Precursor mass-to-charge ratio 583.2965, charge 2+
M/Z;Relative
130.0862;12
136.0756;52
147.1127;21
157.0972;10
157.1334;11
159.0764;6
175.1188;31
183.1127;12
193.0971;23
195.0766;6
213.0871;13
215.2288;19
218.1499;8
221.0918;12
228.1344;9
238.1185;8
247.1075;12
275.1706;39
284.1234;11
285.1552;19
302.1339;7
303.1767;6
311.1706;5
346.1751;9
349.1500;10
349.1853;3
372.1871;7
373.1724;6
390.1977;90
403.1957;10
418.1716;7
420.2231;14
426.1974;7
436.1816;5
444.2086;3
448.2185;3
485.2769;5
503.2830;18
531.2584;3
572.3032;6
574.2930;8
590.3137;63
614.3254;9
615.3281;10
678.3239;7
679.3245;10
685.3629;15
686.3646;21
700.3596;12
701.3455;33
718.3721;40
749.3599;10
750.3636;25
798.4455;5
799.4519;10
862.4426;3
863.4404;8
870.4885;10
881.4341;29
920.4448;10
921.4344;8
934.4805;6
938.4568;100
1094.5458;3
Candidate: AGVGYQSIDGAK (confidence 99%)
Precursor mass error: +0.8 ppm
Matched intensity: 67%
Bond coverage: 10 of 11
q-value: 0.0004
Precursor neutral mass: 1164.578 Da
Residues the ladder does not order: G2-V3
Peaks accounted for:
130.0862 y1-NH3
136.0756 Imm-Y
147.1127 y1
157.0972 int GV
193.0971 int GY-CO
218.1499 y2
221.0918 int GY
228.1344 b3
275.1706 y3
285.1552 b4
349.1500 int GYQ
372.1871 y4-H2O
373.1724 y4-NH3
390.1977 y4
420.2231 a5
436.1816 int GYQS
444.2086 int QSID
448.2185 b5
503.2830 y5
572.3032 y6-H2O
574.2930 precursor-H2O++
590.3137 y6
700.3596 y7-H2O
701.3455 y7-NH3
718.3721 y7
881.4341 y8
920.4448 y9-H2O
921.4344 y9-NH3
938.4568 y9
1094.5458 y11

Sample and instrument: Enzymatic digestion was performed using trypsin. Instrument of acquisition: Q Exactive.